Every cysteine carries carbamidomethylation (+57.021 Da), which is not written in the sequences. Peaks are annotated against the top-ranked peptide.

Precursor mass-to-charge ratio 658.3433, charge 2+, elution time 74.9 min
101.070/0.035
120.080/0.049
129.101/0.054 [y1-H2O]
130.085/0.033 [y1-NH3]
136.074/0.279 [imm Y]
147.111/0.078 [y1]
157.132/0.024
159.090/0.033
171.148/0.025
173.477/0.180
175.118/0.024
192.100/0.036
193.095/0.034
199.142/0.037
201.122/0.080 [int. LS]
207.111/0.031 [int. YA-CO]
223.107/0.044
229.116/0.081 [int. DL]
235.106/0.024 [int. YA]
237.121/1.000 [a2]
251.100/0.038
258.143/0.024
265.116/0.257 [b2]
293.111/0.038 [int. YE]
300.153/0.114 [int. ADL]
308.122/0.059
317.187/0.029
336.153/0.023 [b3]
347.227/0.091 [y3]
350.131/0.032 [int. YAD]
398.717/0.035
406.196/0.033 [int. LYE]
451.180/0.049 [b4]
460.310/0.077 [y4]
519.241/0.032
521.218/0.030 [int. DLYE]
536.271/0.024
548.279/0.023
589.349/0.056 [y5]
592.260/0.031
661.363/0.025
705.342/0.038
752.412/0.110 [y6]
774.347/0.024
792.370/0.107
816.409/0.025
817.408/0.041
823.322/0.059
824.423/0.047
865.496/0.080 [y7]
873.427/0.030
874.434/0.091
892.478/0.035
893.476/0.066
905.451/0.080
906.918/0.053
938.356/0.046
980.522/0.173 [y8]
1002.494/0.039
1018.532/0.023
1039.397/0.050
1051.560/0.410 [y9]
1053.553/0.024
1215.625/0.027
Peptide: TYADLYELSIK
Confidence: near certain
PTMs: none; Molecular formula: C61H94N12O20; Mass error: +1.0 ppm; Matched intensity: 65%; Cleavages seen: 8 of 10; Taxon: Labeo rohita

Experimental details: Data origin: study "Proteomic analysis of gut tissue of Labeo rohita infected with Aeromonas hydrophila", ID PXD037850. Taxon: Labeo rohita. Sample conditions: material: intestine tissue; treatment: vehicle (PBS injection); time: 48 hours post infection. Proteins were subjected to digestion with trypsin. The spectra come from Orbitrap Fusion, and fragmentation was by HCD.